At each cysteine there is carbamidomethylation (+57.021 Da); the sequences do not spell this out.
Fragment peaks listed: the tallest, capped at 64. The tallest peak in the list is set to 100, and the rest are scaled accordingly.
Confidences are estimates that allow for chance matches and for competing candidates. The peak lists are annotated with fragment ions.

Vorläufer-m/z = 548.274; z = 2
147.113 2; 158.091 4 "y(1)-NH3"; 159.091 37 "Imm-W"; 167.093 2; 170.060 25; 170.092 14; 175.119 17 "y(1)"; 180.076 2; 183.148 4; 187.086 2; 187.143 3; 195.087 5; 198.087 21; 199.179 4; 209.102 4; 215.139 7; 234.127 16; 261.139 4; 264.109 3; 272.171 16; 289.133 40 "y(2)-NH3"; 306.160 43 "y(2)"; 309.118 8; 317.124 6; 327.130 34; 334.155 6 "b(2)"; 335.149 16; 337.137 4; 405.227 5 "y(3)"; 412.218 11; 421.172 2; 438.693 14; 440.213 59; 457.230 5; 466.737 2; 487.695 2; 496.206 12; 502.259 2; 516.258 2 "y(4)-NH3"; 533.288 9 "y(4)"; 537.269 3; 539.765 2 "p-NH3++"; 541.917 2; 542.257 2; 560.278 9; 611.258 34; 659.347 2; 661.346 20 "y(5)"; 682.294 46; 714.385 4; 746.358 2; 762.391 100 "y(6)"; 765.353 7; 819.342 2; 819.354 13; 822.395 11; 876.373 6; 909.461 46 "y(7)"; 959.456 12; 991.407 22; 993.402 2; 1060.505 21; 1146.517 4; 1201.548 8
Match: WFTQQVMR
Probability: 0.99
Intensity explained: 39%; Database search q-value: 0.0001; Protein match: Dynein heavy chain, cytoplasmic (dhc-1, Q19020); Taxon: Caenorhabditis elegans; Observed mass: 1094.533 Da; Stretches of unproven order: none

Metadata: Taxon: Caenorhabditis elegans. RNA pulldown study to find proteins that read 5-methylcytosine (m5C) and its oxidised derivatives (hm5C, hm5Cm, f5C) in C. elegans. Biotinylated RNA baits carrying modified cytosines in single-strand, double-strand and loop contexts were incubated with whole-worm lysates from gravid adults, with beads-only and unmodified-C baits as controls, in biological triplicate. Experimental condition: material: whole worm lysate, RNA bait pulldown; time: gravid adult; medium: NGM plates with E. coli HB101. Proteolysis: trypsin. Instrument for these spectra: Q Exactive. Charge deconvolution was applied to those fragments whose charge was readable.